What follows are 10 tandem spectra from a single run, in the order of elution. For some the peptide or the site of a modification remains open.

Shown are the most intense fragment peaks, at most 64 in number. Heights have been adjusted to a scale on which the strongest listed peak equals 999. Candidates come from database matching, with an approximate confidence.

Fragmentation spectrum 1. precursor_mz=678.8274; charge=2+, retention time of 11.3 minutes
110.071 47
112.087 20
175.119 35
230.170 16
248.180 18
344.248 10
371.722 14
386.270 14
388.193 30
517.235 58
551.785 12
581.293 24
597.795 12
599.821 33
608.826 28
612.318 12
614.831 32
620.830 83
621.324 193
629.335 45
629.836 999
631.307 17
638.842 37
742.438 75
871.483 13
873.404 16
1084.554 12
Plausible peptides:
1) (+229.16)-RLQDES(+79.97)GSR (possible)
2) (+229.16)-RLQDESGS(+79.97)R (possible)
These differ only in where the modification sits.
Protein's organism: Danio rerio | Precursor neutral mass: 1355.640 Da
Ions assigned under the best match: 112.087: immonium R-17, 175.119: y(1), 230.170: whole tag, 371.722: b(4)^2, 386.270: b(1), 388.193: y(4)-98, 517.235: y(5)-98, 629.836: precursor-98^2, 742.438: b(4), 871.483: b(5), 873.404: y(8)-98, 1084.554: b(8)-98

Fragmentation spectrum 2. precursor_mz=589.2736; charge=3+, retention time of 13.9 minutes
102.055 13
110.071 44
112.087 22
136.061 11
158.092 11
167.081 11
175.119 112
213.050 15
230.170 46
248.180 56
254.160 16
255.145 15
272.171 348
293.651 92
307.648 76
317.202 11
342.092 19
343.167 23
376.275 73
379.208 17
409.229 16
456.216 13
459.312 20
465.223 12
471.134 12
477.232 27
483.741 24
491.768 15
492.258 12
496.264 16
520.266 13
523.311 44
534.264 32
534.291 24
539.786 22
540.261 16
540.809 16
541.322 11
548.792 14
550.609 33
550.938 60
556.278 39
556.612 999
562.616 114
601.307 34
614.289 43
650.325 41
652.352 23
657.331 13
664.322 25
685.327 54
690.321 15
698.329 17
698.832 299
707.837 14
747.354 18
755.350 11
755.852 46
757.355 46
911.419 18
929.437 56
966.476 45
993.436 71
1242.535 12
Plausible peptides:
1) (+229.16)-SC(+57.02)HAPERPYS(+79.97)PR (confident)
Modified residues: a TMT 6/10/11-plex tag on the N-terminus, carbamidomethylation on C2 and phosphorylation on S10 | Mass error: +1.1 ppm | Protein's organism: Danio rerio | Precursor neutral mass: 1764.799 Da
Ions assigned: 102.055: immonium E, 110.071: immonium H, 112.087: immonium R-17, 158.092: y(1)-17, 175.119: y(1), 230.170: whole tag, 254.160: y(2)-18, 255.145: y(2)-17, 272.171: y(2), 307.648: b(3)^2, 317.202: b(1), 343.167: b(4)^2, 379.208: y(6)-98^2, 456.216: b(6)^2, 477.232: b(2), 492.258: y(8)-98^2, 534.264: b(7)^2, 556.612: precursor-98^3, 601.307: y(5)-98, 614.289: b(3), 657.331: a(4), 664.322: b(9)^2, 685.327: b(4), 698.832: b(10)-98^2, 747.354: b(11)-98^2, 911.419: b(6)

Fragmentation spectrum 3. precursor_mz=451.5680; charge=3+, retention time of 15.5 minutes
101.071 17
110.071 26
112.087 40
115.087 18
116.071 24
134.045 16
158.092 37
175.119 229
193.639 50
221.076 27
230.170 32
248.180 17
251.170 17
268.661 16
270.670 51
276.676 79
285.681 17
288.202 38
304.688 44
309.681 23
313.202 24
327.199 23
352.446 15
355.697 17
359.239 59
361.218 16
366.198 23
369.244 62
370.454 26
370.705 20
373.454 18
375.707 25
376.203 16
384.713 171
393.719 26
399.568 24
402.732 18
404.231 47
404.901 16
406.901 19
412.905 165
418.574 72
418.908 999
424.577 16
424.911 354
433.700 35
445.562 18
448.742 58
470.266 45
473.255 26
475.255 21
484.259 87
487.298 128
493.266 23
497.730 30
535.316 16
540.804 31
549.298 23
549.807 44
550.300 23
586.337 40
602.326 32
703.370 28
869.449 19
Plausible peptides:
1) (+229.16)-RPS(+79.97)TDQALR (probable)
Modified residues: a TMT 6/10/11-plex tag on the N-terminus and phosphorylation on S3 | Mass error: +0.7 ppm | Protein's organism: Danio rerio | Precursor neutral mass: 1351.682 Da
Ions assigned: 101.071: immonium Q, 112.087: immonium R-17, 158.092: y(1)-17, 175.119: y(1), 193.639: b(1)^2, 230.170: whole tag, 276.676: b(3)-98^2, 288.202: y(2), 327.199: b(4)-98^2, 359.239: y(3), 384.713: b(5)-98^2, 418.908: precursor-98^3, 433.700: b(5)^2, 445.562: precursor-18^3, 448.742: b(6)-98^2, 470.266: y(4)-17, 484.259: b(7)-98^2, 487.298: y(4), 497.730: b(6)^2, 540.804: b(8)-98^2, 602.326: y(5), 703.370: y(6), 869.449: y(8)-98

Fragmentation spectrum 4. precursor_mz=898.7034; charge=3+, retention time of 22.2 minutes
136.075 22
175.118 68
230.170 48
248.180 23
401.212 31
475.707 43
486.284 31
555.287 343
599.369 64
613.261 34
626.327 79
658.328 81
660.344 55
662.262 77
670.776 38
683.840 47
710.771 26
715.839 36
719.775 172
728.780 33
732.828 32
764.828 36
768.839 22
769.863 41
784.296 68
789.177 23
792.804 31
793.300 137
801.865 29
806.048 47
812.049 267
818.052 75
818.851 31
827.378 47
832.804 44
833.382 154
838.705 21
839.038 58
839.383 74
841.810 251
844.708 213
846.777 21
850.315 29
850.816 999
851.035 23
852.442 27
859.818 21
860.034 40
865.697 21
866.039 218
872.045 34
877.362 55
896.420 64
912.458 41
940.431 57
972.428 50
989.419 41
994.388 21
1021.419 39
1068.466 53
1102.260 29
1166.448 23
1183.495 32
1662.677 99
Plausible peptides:
1) (+229.16)-M(+15.99)LVEEDRNT(+79.97)DGDSQGS(+79.97)PGPER (likely)
2) (+229.16)-M(+15.99)LVEEDRNT(+79.97)DGDS(+79.97)QGSPGPER (unlikely)
These differ only in where the modification sits.
Protein's organism: Danio rerio | Precursor neutral mass: 2693.088 Da
Ions assigned under the best match: 175.118: y(1), 230.170: whole tag, 401.212: y(3), 555.287: y(5), 658.328: b(9)-98^2, 715.839: b(10)-98^2, 764.828: b(10)^2, 801.865: b(12)-98^2, 866.039: precursor-98^3, 877.362: precursor-64^3, 896.420: y(9)-98, 994.388: y(9), 1021.419: b(16)-98^2, 1068.466: y(11)-98, 1166.448: y(11), 1183.495: y(12)-98

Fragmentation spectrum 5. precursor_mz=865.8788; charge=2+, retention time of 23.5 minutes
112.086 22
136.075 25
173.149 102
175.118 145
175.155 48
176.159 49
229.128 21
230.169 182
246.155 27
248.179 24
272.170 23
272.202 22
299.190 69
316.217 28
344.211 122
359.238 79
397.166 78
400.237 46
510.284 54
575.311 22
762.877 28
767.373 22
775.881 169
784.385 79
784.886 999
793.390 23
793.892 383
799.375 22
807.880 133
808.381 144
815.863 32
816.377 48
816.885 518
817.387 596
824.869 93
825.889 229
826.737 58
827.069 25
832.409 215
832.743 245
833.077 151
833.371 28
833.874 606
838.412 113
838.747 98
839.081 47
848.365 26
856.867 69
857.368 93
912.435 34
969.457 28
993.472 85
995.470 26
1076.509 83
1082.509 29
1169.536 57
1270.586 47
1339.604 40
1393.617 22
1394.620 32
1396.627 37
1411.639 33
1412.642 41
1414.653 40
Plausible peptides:
1) (+229.16)-S(+79.97)TSSM(+15.99)SSYSELAR (confident)
Modified residues: a TMT 6/10/11-plex tag on the N-terminus, phosphorylation on S1 and oxidation on M5 | Mass error: -0.1 ppm | Protein's organism: Danio rerio | Precursor neutral mass: 1729.743 Da
Ions assigned: 112.086: immonium R-17, 136.075: immonium Y, 175.118: y(1), 229.128: y(2)-17, 230.169: whole tag, 246.155: y(2), 359.238: y(3), 397.166: b(1), 400.237: b(2)-98, 575.311: y(5), 816.885: precursor-98^2, 817.387: precursor-98^2 isotope, 833.874: precursor-64^2, 856.867: precursor-18^2, 857.368: precursor-17^2, 912.435: y(8), 995.470: y(9)-64, 1082.509: y(10)-64, 1169.536: y(11)-64, 1270.586: y(12)-64

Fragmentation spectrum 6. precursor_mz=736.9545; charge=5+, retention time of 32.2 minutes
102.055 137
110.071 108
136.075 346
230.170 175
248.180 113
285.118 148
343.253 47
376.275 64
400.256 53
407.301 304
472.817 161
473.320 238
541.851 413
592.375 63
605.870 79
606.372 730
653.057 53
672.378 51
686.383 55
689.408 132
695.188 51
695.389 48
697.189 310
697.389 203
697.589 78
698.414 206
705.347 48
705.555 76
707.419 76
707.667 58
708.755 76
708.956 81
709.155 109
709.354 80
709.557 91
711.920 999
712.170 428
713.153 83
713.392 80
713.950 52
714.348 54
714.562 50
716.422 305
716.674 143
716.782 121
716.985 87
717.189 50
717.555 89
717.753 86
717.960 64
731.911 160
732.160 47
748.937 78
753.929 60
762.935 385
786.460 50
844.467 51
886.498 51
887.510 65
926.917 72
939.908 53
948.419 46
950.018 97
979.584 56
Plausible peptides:
1) (+229.16)-LLK(+229.16)PGDEPS(+79.97)EYT(+79.97)DEEDMK(+229.16)DHQK(+229.16) (possible)
2) (+229.16)-LLK(+229.16)PGDEPS(+79.97)EY(+79.97)TDEEDMK(+229.16)DHQK(+229.16) (unlikely)
3) (+229.16)-LLK(+229.16)PGDEPSEY(+79.97)T(+79.97)DEEDMK(+229.16)DHQK(+229.16) (unlikely)
These differ only in where the modification sits.
Protein's organism: Danio rerio | Precursor neutral mass: 3679.736 Da
Ions assigned under the best match: 102.055: immonium E, 110.071: immonium H, 136.075: immonium Y, 230.170: whole tag, 343.253: b(1), 376.275: y(1), 407.301: b(3)^2, 541.851: b(6)^2, 606.372: b(7)^2, 689.408: b(9)-98^2, 753.929: b(10)-98^2

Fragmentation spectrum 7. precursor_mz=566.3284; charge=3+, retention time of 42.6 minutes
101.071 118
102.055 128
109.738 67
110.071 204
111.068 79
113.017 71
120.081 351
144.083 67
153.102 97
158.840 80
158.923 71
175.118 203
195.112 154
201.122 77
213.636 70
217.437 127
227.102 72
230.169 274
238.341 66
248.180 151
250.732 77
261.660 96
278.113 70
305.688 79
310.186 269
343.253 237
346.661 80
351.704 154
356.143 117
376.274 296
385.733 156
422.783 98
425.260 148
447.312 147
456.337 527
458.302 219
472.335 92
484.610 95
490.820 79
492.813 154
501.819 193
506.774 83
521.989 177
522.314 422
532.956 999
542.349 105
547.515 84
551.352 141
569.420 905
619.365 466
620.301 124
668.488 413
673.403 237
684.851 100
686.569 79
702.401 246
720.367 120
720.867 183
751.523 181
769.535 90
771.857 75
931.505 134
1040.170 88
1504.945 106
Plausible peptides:
1) (+229.16)-ILIVTQT(+79.97)PPHLR (confident)
Modified residues: a TMT 6/10/11-plex tag on the N-terminus and phosphorylation on T7 | Mass error: -0.4 ppm | Protein's organism: Danio rerio | Precursor neutral mass: 1695.963 Da
Ions assigned: 101.071: immonium Q, 110.071: immonium H, 175.118: y(1), 195.112: internal PP, 201.122: internal VT, 230.169: whole tag, 261.660: y(4)^2, 310.186: y(5)^2, 343.253: b(1), 351.704: y(6)-98^2, 425.260: y(3), 456.337: b(2), 522.314: y(4), 569.420: b(3), 619.365: y(5), 668.488: b(4), 702.401: y(6)-98, 751.523: b(5)-18, 769.535: b(5), 931.505: y(8)-98

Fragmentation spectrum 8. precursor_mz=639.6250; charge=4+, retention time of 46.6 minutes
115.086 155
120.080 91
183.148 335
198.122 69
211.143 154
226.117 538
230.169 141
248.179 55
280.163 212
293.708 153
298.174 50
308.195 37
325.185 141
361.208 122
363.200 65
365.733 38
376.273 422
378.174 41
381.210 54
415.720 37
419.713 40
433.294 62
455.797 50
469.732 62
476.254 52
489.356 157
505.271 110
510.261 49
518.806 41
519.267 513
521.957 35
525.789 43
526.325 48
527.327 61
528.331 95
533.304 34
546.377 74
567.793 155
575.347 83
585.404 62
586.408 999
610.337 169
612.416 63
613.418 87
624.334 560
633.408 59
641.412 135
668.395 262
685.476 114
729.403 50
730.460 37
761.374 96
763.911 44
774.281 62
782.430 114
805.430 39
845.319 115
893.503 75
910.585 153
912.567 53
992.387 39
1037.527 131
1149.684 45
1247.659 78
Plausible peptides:
1) (+229.16)-RGTIS(+79.97)GGVPIPISTPQVPLK(+229.16) (probable)
2) (+229.16)-RGT(+79.97)ISGGVPIPISTPQVPLK(+229.16) (unlikely)
These differ only in where the modification sits.
Modified residues: a TMT 6/10/11-plex tag on the N-terminus, phosphorylation on S5 and a TMT 6/10/11-plex tag on K20 | Mass error: +2.2 ppm | Protein's organism: Danio rerio | Precursor neutral mass: 2554.471 Da
Ions assigned under the best match: 183.148: internal PI-28, 198.122: internal PQ-28, 211.143: internal PI, 226.117: internal PQ, 230.169: whole tag, 280.163: internal PIS-18, 293.708: y(3)^2, 298.174: internal PIS, 308.195: internal PIP, 325.185: internal PQV, 376.273: y(1), 455.797: y(6)^2, 469.732: b(7)^2, 489.356: y(2), 510.261: b(8)-18^2, 518.806: b(9)-98^2, 519.267: b(8)^2, 526.325: b(3)-18, 567.793: b(9)^2, 575.347: b(10)-98^2, 586.408: y(3), 624.334: b(10)^2, 685.476: y(4), 729.403: b(12)^2, 763.911: b(13)-18^2, 910.585: y(6), 1037.527: b(8), 1149.684: b(10)-98, 1247.659: b(10)

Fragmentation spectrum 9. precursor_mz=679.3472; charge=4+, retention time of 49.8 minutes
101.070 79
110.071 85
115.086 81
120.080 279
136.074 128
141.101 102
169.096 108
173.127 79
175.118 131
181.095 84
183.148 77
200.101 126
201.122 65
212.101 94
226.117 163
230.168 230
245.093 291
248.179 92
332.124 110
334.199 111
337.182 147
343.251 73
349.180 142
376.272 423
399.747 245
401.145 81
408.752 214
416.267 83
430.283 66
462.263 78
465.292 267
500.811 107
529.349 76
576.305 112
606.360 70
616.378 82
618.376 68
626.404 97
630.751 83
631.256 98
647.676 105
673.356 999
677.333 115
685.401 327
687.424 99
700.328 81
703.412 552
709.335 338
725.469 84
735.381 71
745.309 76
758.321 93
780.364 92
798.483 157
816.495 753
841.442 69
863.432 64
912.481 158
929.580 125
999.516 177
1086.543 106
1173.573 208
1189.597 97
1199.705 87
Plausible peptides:
1) (+229.16)-LSVSSLLAAGAPM(+15.99)SSSAS(+79.97)VPNLSSR (confident)
Modified residues: a TMT 6/10/11-plex tag on the N-terminus, oxidation on M13 and phosphorylation on S18 | Mass error: +1.3 ppm | Protein's organism: Danio rerio | Precursor neutral mass: 2713.360 Da
Ions assigned: 141.101: internal AP-28, 169.096: internal AP, 173.127: internal SL-28, 175.118: y(1), 200.101: internal AAG, 201.122: internal SL, 212.101: internal PN, 226.117: internal GAP, 230.168: whole tag, 245.093: internal PM(+15.99), 332.124: internal PM(+15.99)S, 337.182: y(6)^2, 343.251: b(1), 349.180: y(3), 430.283: b(2), 462.263: y(4), 529.349: b(3), 576.305: y(5), 616.378: b(4), 673.356: y(6), 685.401: b(5)-18, 703.412: b(5), 709.335: y(14)-98^2, 758.321: y(14)^2, 798.483: b(6)-18, 816.495: b(6), 841.442: y(8)-98, 912.481: y(9)-98, 929.580: b(7), 999.516: y(10)-98, 1086.543: y(11)-98, 1173.573: y(12)-98, 1199.705: b(11)

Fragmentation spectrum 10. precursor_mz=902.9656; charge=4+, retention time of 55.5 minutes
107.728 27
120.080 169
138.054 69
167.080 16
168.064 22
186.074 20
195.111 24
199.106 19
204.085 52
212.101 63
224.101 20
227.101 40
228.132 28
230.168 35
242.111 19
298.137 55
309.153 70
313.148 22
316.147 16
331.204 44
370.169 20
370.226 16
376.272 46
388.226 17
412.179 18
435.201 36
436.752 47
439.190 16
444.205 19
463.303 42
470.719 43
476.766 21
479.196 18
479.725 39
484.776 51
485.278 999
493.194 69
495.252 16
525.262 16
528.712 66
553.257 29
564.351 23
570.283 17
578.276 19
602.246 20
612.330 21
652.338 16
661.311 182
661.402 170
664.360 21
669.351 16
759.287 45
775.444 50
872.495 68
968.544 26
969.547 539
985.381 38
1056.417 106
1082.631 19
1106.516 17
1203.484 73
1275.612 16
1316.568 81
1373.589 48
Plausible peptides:
1) (+229.16)-TC(+57.02)ST(+79.97)PEAFLGPSGASLVNLDSLIPPNPTSK(+229.16) (probable)
Modified residues: a TMT 6/10/11-plex tag on the N-terminus, carbamidomethylation on C2, phosphorylation on T4 and a TMT 6/10/11-plex tag on K30 | Mass error: +2.3 ppm | Protein's organism: Danio rerio | Precursor neutral mass: 3607.833 Da
Ions assigned: 120.080: immonium F, 195.111: internal PP, 199.106: internal PT, 212.101: internal PN, 224.101: internal GPS-18, 227.101: internal PE, 228.132: internal NL, 230.168: whole tag, 242.111: internal GPS, 298.137: internal PEA, 309.153: internal PPN, 313.148: internal NPT, 316.147: internal LDS, 331.204: y(4)^2, 376.272: y(1), 388.226: y(5)^2, 436.752: y(6)^2, 463.303: y(2), 476.766: y(7)-17^2, 485.278: y(7)^2, 564.351: y(3), 578.276: b(3), 661.311: b(4)-98, 661.402: y(4), 759.287: b(4), 775.444: y(5), 872.495: y(6), 969.547: y(7), 985.381: b(6), 1056.417: b(7), 1082.631: y(8), 1203.484: b(8), 1275.612: b(10)-98, 1316.568: b(9), 1373.589: b(10)

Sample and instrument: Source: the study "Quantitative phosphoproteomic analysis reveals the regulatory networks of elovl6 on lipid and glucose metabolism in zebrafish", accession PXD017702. Taxonomy: Danio rerio. The study asks how loss of the fatty acid elongase elovl6 rewires lipid and glucose metabolism in zebrafish liver. Livers of wild-type and elovl6 knockout fish (three fish pooled per sample, three samples per genotype) were analysed by transcriptomics, TMT proteomics and TMT phosphoproteomics. These runs are high-pH fractions of one TMT-labelled, phosphopeptide-enriched pool holding both genotypes. Liver lysis in 8 M urea, trypsin digestion, TMT labelling and pooling, high-pH reverse-phase fractionation into 6 fractions, IMAC phosphopeptide enrichment; nanoLC (EASY-nLC 1000) Q Exactive Plus DDA, HCD. Sample details: material: liver; extract: IMAC phosphopeptide enrichment; tmt mix: wild type and elovl6 knockout livers. Digestion was done with trypsin. Data were collected with HCD fragmentation on Q Exactive Plus.